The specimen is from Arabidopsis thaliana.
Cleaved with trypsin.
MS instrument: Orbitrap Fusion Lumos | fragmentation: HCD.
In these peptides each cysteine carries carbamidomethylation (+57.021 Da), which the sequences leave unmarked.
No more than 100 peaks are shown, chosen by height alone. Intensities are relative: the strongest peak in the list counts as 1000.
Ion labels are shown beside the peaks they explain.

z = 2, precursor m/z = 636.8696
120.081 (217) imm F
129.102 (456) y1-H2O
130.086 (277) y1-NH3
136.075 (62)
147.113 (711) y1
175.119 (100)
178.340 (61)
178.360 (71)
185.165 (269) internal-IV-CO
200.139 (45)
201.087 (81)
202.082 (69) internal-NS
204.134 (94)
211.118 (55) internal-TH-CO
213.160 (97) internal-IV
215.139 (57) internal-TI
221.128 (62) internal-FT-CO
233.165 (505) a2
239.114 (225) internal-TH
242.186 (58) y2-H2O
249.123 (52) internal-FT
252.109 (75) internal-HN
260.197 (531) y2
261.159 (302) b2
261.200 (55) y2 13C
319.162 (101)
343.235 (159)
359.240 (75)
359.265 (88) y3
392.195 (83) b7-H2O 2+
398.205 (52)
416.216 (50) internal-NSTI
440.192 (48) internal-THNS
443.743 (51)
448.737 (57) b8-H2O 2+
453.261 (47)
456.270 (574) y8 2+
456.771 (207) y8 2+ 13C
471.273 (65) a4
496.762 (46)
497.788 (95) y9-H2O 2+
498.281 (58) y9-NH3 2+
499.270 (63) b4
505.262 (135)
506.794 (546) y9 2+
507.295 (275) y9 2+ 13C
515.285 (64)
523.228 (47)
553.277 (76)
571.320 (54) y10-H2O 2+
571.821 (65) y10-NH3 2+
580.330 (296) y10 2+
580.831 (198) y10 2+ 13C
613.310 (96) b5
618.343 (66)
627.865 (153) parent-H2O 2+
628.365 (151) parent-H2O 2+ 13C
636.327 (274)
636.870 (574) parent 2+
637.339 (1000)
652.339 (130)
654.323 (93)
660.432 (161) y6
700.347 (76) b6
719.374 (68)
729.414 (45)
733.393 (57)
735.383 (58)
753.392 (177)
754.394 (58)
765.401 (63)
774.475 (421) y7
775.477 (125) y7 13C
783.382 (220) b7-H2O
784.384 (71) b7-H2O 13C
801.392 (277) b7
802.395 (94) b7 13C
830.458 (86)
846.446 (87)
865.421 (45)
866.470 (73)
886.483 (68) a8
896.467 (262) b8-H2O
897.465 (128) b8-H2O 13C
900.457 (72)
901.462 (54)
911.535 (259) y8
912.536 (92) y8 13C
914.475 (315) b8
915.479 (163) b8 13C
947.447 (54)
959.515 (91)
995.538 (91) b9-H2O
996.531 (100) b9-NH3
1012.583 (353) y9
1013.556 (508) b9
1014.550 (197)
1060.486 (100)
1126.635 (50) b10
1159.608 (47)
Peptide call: IFTHNSTIVIK (99%)
Modifications: none
Theoretical neutral mass: 1271.7238 Da
Error: +0.7 ppm
Explained intensity: 73%
Residues the ladder does not order: none